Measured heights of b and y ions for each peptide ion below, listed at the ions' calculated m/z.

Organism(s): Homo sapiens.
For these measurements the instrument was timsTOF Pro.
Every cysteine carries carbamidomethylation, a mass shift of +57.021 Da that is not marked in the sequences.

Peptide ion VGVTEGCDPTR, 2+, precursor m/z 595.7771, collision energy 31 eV
256.166	53	b3+
357.213	100	b4+
373.219	92	y3+
488.246	44	y4+
543.277	31	b6+
648.277	65	y5+
705.298	41	y6+
818.335	16	b8+
834.341	64	y7+
935.389	79	y8+
1034.457	30	y9+
1091.479	32	y10+

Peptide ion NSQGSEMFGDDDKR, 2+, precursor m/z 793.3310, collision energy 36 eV
303.214	50	y2+
533.268	45	y4+
705.316	54	y6+
734.277	100	b7+
852.385	33	y7+
881.346	45	b8+
983.425	56	y8+
1199.500	18	y10+
1256.521	59	y11+

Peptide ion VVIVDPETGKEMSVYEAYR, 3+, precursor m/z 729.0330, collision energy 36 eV
312.228	51	b3+
409.219	80	y3+
538.262	40	y4+
666.816	79	y11++
701.325	61	y5+
717.340	53	y12++
800.394	30	y6+
824.419	43	b15++
830.388	91	y14++
887.426	79	y7+
887.901	42	y15++
937.435	100	y16++
993.977	47	y17++
1018.466	29	y8+
1147.509	32	y9+
1275.604	4	y10+

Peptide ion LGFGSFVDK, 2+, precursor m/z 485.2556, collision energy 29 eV
262.140	54	y2+
508.277	37	y4+
595.309	71	y5+
652.330	65	y6+
799.398	40	y7+
856.420	100	y8+